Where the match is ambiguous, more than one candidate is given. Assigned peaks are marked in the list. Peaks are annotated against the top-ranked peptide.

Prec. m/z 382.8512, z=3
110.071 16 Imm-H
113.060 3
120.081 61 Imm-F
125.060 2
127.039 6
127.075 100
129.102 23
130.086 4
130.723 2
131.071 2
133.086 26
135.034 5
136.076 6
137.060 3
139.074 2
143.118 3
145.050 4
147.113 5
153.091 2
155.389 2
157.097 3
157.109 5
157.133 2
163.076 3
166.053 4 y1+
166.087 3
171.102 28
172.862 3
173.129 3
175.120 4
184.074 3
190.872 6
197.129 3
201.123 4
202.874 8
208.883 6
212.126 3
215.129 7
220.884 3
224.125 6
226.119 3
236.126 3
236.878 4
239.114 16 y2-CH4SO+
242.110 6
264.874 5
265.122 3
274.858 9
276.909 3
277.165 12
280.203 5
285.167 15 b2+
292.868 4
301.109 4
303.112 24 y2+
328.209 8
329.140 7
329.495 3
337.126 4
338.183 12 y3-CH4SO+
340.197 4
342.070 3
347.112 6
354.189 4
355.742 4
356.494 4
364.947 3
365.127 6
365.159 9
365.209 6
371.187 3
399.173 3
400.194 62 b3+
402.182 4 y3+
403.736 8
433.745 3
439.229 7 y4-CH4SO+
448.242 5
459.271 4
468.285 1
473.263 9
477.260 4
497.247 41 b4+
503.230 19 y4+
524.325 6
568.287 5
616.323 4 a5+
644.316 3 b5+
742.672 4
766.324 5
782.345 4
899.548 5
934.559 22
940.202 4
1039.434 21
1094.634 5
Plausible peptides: {"RQDPFTVHM[+15.9949]": "confident, 99%"}
Mass error: +2.6 ppm; Intensity explained: 34%; Bond coverage: 7 of 8; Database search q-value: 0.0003; Organism: Homo sapiens; Stretches of unproven order: R1-Q2

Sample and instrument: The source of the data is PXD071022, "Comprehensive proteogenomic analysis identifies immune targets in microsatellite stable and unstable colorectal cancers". The sample is from Homo sapiens. Conditions of this sample: material: primary tumor tissue (colon); clinical group: gastrointestinal stromal tumor; extract: HLA class I peptides (W6/32 immunoprecipitation). The spectra come from peptides that were not subjected to protease digestion. Source instrument: Orbitrap Ascend.